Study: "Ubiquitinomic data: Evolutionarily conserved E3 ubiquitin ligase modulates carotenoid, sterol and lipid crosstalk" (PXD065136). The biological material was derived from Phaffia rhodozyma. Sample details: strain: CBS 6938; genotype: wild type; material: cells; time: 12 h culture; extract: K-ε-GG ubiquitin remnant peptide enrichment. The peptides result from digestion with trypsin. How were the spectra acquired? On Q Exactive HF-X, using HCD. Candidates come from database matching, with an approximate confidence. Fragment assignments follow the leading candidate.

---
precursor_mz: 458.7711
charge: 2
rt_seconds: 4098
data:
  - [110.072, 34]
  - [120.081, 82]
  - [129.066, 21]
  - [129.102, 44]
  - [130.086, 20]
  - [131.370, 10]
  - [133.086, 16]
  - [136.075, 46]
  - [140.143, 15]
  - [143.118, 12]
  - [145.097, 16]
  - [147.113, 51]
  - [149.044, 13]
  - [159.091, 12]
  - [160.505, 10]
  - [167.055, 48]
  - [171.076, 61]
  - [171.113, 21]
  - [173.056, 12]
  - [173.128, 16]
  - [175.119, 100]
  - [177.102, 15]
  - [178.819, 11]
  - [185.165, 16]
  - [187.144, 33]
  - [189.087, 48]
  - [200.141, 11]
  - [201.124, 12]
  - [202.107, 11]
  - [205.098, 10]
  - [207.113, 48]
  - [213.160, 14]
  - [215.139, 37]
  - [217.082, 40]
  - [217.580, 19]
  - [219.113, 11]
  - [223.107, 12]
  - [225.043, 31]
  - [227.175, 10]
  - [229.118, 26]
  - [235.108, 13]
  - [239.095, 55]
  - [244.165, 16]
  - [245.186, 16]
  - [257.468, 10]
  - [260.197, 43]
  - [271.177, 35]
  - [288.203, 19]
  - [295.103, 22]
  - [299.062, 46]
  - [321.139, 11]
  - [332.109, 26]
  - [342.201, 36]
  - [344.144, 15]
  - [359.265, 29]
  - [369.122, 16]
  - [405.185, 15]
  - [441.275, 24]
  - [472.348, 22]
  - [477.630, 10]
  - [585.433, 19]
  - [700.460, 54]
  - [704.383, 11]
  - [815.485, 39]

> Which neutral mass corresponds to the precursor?
915.528 Da = 2 × (m/z − 1.00728).

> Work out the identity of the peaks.
700.46	y6
147.11	y1
189.09	a2
129.10	y1-H2O
260.20	y2
217.08	b2
815.49	y7
342.20	internal DLL
359.27	y3
332.11	b3
472.35	y4
130.09	y1-NH3
585.43	y5
344.14	internal DDL

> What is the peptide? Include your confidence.
TDDLLVLK
P(correct): 0.99

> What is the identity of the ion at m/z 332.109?
m/z 332.109 is assigned as b3, that is, the first 3 residues (TDD), charge 1+.